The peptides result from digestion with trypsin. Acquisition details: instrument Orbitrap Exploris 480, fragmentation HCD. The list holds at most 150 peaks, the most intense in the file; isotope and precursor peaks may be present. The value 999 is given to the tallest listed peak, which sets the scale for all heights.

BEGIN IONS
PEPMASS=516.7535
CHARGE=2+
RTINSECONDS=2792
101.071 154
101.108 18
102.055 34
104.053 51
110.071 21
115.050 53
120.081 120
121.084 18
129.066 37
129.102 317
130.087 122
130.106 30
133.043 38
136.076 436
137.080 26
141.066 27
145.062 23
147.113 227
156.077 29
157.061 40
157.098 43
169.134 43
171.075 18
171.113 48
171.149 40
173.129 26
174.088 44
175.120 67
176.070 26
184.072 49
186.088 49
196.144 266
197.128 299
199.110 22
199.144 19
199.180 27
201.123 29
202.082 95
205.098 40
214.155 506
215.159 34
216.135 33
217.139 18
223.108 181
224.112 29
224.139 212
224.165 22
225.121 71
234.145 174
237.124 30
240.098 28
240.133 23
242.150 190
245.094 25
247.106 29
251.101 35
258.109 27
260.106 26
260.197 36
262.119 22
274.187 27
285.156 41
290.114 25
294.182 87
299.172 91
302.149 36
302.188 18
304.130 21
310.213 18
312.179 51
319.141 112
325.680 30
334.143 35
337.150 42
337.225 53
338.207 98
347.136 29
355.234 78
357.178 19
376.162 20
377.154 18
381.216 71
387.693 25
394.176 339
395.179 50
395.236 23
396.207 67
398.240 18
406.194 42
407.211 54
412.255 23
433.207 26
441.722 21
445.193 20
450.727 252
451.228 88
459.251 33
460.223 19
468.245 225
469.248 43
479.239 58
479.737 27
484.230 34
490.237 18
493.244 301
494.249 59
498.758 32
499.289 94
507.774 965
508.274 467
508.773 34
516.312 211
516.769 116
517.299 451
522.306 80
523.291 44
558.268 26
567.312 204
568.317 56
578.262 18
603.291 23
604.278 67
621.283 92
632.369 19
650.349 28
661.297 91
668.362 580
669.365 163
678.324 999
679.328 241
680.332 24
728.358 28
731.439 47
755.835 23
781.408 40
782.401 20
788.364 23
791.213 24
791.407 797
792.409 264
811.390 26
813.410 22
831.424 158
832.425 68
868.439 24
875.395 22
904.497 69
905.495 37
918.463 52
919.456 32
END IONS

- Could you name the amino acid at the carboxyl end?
  Lysine, symbol K.

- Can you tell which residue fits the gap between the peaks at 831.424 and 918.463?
  Here the gap is 87.039, a match for serine (S) with its residue mass of 87.032.

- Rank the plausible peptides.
  GGSYTVSSFK
ID confidence: secure

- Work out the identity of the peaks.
  y1 (147.11), y2 (294.18), y3 (381.22), y4 (468.25), y5 (567.31), y6 (668.36), y7 (831.42), y8 (918.46), b2 (115.05), b3 (202.08), y1-H2O (129.10), y1-NH3 (130.09), y6-H2O (650.35), y6-H2O 2+ (325.68), y7-H2O (813.41), y7-H2O 2+ (407.21), y8-H2O 2+ (450.73), y9-H2O 2+ (479.24), b3-H2O (184.07), b4-H2O (347.14), a3 (174.09), immonium K (101.11), immonium F (120.08), immonium Y (136.08), immonium F isotope (121.08), y1-H2O isotope (130.11), immonium Y isotope (137.08), y8-H2O 2+ isotope (451.23), y4 isotope (469.25), y9-H2O 2+ isotope (479.74), y5 isotope (568.32), y6 isotope (669.37), y7 isotope (832.43)
Probable second peptide in the scan: QLLGQVC(cam)SK (2+), giving y2 (234.15), b2 (242.15), b3 (355.23), y3 (394.18), b4 (412.26), y4 (493.24), y6 (678.32), y7 (791.41), y8 (904.50)